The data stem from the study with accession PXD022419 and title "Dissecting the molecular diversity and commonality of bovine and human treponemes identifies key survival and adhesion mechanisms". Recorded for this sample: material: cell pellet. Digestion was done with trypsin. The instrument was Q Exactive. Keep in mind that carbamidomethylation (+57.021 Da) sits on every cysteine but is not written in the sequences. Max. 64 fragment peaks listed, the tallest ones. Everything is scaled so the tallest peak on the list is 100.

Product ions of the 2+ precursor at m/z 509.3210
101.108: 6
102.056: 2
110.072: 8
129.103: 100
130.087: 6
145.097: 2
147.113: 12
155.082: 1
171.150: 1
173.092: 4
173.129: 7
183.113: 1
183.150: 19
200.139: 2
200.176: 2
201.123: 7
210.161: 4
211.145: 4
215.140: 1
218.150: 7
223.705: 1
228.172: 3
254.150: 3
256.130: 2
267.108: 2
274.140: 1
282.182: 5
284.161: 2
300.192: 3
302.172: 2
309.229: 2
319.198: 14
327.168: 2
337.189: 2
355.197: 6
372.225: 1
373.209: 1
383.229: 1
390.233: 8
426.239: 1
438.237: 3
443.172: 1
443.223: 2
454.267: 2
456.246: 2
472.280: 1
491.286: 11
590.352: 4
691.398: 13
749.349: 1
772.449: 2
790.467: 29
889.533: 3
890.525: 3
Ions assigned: 101.108 [a1], 129.103 [y1-H2O], 130.087 [y1-NH3], 145.097 [TA-CO internal], 147.113 [y1], 155.082 [TA-H2O internal], 173.092 [TA internal], 200.139 [y2-H2O], 200.176 [a2], 201.123 [y2-NH3], 210.161 [b2-H2O], 211.145 [b2-NH3], 218.150 [y2], 228.172 [b2], 256.130 [TAT-H2O internal], 274.140 [TAT internal], 282.182 [VVT-H2O internal], 300.192 [VVT internal], 302.172 [y3-NH3], 309.229 [b3-H2O], 319.198 [y3], 372.225 [y4-H2O], 373.209 [y4-NH3], 390.233 [y4], 491.286 [y5], 590.352 [y6], 691.398 [y7], 772.449 [y8-H2O], 790.467 [y8], 889.533 [y9]
Peptide candidates:
- KVVTVTATAK [99%]
Modifications: none
Molecular formula: C45H84N12O14
Calculated monoisotopic mass: 1016.6230 Da
Cleavages seen: 9 of 9
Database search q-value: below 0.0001
Protein: Translation initiation factor IF-2 (infB, A0AAE6IRQ9)
Neutral mass: 1016.627 Da